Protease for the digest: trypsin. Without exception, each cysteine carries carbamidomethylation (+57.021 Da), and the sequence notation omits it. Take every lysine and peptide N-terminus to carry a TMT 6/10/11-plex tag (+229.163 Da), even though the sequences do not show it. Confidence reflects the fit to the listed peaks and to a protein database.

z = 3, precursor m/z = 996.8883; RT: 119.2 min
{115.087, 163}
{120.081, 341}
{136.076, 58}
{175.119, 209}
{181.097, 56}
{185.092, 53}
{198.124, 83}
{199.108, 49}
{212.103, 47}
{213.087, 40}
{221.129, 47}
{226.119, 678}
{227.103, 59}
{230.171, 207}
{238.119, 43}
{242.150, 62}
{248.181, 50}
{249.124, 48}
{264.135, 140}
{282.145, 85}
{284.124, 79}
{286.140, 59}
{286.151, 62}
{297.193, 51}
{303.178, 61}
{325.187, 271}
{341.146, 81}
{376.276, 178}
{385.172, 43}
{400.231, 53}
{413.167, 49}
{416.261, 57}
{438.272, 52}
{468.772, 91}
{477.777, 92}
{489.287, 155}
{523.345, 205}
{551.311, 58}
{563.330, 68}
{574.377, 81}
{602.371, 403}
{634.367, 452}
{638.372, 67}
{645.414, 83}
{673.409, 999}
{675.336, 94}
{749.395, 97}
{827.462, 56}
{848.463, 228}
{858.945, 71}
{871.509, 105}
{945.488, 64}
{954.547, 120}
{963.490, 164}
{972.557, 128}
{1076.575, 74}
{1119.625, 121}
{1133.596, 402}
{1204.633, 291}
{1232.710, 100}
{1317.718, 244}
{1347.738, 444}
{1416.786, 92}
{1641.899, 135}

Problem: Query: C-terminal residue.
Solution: Arginine (R).

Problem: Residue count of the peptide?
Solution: 26 residues in total.

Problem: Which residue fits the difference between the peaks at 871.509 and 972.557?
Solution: Between the peaks lies a gap of 101.048, matching threonine (T), for which the residue mass is 101.048.

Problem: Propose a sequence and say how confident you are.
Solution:
- GTTLAPTTFLDPQVLAGLDVDAFLQR (prob. 0.90)

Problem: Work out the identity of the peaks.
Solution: 673.409 is b5 | 226.119 is int PQ | 634.367 is y5 | 1347.738 is b11 | 602.371 is b4 | 1133.596 is y10 | 120.081 is imm F | 1204.633 is y11 | 325.187 is int PQV | 1317.718 is y12 | 848.463 is y7 | 175.119 is y1 | 230.171 is tag ion | 963.490 is y8 | 489.287 is b3 | 1641.899 is y15 | 972.557 is b8 | 1119.625 is b9 | 954.547 is b8-H2O | 871.509 is b7 | 1232.710 is b10 | 749.395 is y6 | 675.336 is int PTTFLD | 1416.786 is y13 | 645.414 is a5 | 198.124 is int PQ-CO | 574.377 is a4 | 341.146 is int DPQ | 1076.575 is y9 | 563.330 is y4 | 945.488 is y8-H2O | 242.150 is int LQ | 286.151 is y2-NH3 | 303.178 is y2 | 286.140 is int GLD | 416.261 is y3 | 181.097 is int PT-H2O | 185.092 is int DP-CO | 438.272 is int PQVL | 199.108 is int PT | 249.124 is int TF | 221.129 is int TF-CO | 213.087 is int DP